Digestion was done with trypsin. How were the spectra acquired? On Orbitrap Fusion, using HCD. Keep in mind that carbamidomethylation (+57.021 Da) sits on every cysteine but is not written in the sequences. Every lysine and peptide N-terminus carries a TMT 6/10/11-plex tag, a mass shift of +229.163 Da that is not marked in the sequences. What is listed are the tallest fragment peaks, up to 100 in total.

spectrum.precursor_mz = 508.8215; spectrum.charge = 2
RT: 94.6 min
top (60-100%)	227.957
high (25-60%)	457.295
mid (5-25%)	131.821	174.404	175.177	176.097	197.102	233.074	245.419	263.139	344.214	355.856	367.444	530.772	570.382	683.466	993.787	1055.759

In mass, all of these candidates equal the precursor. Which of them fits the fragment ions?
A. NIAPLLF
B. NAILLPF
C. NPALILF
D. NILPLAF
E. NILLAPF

E, namely NILLAPF.

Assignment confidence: 0.98
Annotation: {"y_2": 263.139, "b_1": 344.214, "b_2": 457.295, "b_3": 570.382, "b_4": 683.466}